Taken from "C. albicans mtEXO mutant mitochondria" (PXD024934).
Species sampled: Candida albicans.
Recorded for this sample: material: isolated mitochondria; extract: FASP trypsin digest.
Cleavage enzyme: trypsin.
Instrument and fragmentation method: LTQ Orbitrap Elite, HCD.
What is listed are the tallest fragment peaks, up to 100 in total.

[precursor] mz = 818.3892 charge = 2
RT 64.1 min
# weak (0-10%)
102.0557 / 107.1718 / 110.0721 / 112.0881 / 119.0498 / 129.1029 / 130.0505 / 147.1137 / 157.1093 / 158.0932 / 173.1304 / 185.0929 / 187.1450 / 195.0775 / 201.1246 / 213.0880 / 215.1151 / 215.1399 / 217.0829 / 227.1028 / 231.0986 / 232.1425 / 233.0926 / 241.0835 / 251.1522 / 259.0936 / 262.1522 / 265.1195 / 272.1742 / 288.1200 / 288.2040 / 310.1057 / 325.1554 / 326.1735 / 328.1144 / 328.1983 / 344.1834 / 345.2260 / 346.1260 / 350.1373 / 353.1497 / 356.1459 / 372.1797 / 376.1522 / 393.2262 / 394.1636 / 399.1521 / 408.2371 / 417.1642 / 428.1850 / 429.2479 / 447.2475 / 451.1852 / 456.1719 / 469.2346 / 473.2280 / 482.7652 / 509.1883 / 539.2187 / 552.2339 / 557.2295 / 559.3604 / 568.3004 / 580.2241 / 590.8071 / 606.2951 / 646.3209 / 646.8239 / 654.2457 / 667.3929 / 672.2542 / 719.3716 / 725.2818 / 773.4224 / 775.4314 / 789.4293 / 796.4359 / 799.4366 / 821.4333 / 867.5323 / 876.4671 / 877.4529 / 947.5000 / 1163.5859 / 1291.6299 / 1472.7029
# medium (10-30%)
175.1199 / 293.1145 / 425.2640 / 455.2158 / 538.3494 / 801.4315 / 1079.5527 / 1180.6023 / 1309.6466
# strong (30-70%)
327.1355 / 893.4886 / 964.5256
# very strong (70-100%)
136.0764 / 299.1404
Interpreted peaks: 175.1199 -> y1 | 288.2040 -> y2 | 425.2640 -> y3 | 538.3494 -> y4 | 667.3929 -> y5 | 796.4359 -> y6 | 893.4886 -> y7 | 447.2475 -> y7(2+) | 964.5256 -> y8 | 482.7652 -> y8(2+) | 1079.5527 -> y9 | 1180.6023 -> y10 | 590.8071 -> y10(2+) | 1309.6466 -> y11 | 1472.7029 -> y12 | 327.1355 -> b2 | 557.2295 -> b4 | 672.2542 -> b5 | 157.1093 -> y1-H2O | 158.0932 -> y1-NH3 | 408.2371 -> y3-NH3 | 876.4671 -> y7-NH3 | 947.5000 -> y8-NH3 | 1291.6299 -> y11-H2O | 646.3209 -> y11-H2O(2+) | 539.2187 -> b4-H2O | 654.2457 -> b5-H2O | 725.2818 -> b6-H2O | 299.1404 -> a2 | 428.1850 -> a3 | 213.0880 -> int. ET-H2O | 217.0829 -> int. TD | 227.1028 -> int. PE | 231.0986 -> int. ET | 241.0835 -> int. EE-H2O | 251.1522 -> int. IH | 259.0936 -> int. EE | 265.1195 -> int. YE-CO | 288.1200 -> int. TDA | 293.1145 -> int. YE | 328.1144 -> int. ETD-H2O | 346.1260 -> int. ETD | 356.1459 -> int. PEE | 372.1797 -> int. EEI | 376.1522 -> int. YET-H2O | 394.1636 -> int. YET | 417.1642 -> int. ETDA | 469.2346 -> int. PEEI | 509.1883 -> int. YETD | 606.2951 -> int. PEEIH | 719.3716 -> int. PEEIHL | 102.0557 -> immonium E | 110.0721 -> immonium H | 112.0881 -> immonium R-NH3 | 136.0764 -> immonium Y | 646.8239 -> y11-H2O(2+) isotope
Candidate: YYETDAPEEIHLR
Confidence: confident
Elemental formula: C73H106N18O25 | Matched intensity: 78% | Bond coverage: 12 of 12 | From protein: NADH dehydrogenase [ubiquinone] 1 alpha subcomplex subunit (CAALFM_C302190CA, Q5AJG7) | Protein positions: 45-57 | Order taken from the database: none